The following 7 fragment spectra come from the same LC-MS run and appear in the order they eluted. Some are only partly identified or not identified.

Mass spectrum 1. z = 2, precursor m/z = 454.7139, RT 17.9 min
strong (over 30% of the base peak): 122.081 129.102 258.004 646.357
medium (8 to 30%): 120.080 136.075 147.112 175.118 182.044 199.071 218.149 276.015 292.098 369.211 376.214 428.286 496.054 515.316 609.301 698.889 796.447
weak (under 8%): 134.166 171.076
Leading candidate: DM(ox)MSPIAK
Certainty: fairly confident
Could also be: DMM(ox)SPIAK - doubtful
Chemical formula: C37H65N9O13S2
Cleavages seen: 5 of 7
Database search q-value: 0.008
Protein match: Dynein heavy chain (SS50377_14661, V6LX80)
Observed mass: 907.413 Da
Stretches of unproven order: D1-M2, P5-I6
Interpreted peaks, assuming the first: 129.102 is y1-H2O | 147.112 is y1 | 199.071 is b2-CH4SO | 218.149 is y2 | 369.211 is SPIA internal | 428.286 is y4 | 515.316 is y5 | 646.357 is y6

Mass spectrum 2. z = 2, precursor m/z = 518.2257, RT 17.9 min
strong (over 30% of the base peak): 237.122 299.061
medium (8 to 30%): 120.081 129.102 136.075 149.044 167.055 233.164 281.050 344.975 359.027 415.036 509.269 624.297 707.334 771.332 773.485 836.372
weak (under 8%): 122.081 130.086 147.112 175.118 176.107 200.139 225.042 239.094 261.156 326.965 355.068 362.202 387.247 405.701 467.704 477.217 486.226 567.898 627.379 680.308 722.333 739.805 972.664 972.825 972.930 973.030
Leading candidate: TYM(ox)DFTGGK
Certainty: confident
Could also be: none
Chemical formula: C45H66N10O16S
Cleavages seen: 7 of 8
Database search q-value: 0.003
Protein match: WD40 repeat protein (SS50377_18663, V6LM86)
Observed mass: 1034.437 Da
Stretches of unproven order: none
Interpreted peaks: 120.081 is imm F | 129.102 is y1-H2O | 130.086 is y1-NH3 | 136.075 is imm Y | 147.112 is y1 | 237.122 is a2 | 261.156 is y3 | 362.202 is y4 | 467.704 is y8²⁺ | 486.226 is p-CH4SO²⁺ | 509.269 is y5 | 624.297 is y6 | 707.334 is y7-CH4SO | 771.332 is y7

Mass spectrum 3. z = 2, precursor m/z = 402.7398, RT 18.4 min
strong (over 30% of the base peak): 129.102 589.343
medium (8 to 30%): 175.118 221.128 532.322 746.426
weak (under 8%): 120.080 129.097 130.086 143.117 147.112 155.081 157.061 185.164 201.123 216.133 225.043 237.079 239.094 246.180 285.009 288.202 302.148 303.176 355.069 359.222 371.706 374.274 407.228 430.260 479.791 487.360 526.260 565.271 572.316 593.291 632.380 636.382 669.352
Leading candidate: SKGPFLR
Certainty: leaning
Could also be: none
Observed mass: 803.465 Da
Interpreted peaks: 120.080 is imm F | 155.081 is GP internal | 175.118 is y1 | 216.133 is b2 | 288.202 is y2 | 302.148 is GPF internal | 359.222 is y6²⁺ | 532.322 is y4 | 572.316 is y5-NH3 | 589.343 is y5

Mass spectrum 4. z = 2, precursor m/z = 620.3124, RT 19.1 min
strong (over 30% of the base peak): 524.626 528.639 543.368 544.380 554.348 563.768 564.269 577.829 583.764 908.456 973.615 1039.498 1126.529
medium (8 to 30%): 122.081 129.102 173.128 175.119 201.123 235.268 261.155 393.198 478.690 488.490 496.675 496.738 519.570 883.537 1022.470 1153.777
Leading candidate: ISMTDRFQNK
Certainty: leaning
Could also be: none
Observed mass: 1238.610 Da
Interpreted peaks: 129.102 is y1-H2O | 173.128 is a2 | 201.123 is b2 | 261.155 is y2 | 563.768 is y9²⁺ | 564.269 is y9²⁺ M+1 | 908.456 is y7 | 1022.470 is y8-NH3 | 1039.498 is y8 | 1126.529 is y9

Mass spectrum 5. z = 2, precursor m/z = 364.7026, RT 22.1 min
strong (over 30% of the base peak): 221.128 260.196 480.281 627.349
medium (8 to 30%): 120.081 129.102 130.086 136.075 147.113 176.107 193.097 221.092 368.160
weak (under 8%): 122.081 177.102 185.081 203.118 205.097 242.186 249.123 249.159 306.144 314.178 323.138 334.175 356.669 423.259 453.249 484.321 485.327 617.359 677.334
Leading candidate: unidentified
Observed mass: 727.391 Da

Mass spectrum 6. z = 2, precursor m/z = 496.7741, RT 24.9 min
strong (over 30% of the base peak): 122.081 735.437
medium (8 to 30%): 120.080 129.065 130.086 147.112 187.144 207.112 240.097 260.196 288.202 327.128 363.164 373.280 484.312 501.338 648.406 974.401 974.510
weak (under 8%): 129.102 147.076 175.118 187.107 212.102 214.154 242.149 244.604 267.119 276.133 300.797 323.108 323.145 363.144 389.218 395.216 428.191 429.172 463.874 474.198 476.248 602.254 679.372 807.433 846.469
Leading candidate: EQSFQILK
Certainty: confident
Could also be: none
Chemical formula: C45H73N11O14
Cleavages seen: 6 of 7
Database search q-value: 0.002
Observed mass: 991.534 Da
Stretches of unproven order: E1-Q2
Interpreted peaks: 120.080 is imm F | 129.102 is y1-H2O | 130.086 is y1-NH3 | 147.112 is y1 | 214.154 is QI-CO internal | 240.097 is b2-H2O | 242.149 is QI internal | 260.196 is y2 | 276.133 is FQ internal | 327.128 is b3-H2O | 363.164 is QSF internal | 373.280 is y3 | 389.218 is FQI internal | 474.198 is b4-H2O | 476.248 is SFQI internal | 484.312 is y4-NH3 | 501.338 is y4 | 602.254 is b5-H2O | 648.406 is y5 | 735.437 is y6 | 846.469 is y7-NH3

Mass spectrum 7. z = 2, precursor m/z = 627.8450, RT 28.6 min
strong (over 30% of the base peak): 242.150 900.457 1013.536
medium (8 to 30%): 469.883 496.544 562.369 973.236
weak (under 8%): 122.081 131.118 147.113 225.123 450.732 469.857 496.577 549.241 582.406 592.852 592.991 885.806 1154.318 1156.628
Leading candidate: IQIPLNNWEK
Certainty: leaning
Could also be: none
Observed mass: 1253.675 Da
Interpreted peaks: 147.113 is y1 | 225.123 is b2-NH3 | 242.150 is b2 | 450.732 is y7²⁺ | 900.457 is y7 | 1013.536 is y8

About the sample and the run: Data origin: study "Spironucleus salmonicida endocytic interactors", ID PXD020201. The sample was sourced from Spironucleus salmonicida. Native anti-HA co-immunoprecipitation from wild-type and HA-CHC transgenic S. salmonicida trophozoites without cross-linking; SDS-PAGE, Instant blue staining, in-gel trypsin digestion; label-free LC-MS/MS on Orbitrap Fusion Lumos; Scaffold spectral-count filtering. The sample: extract: native anti-HA co-immunoprecipitation eluate. Cleavage enzyme: trypsin. Instrument used: Orbitrap Fusion Lumos.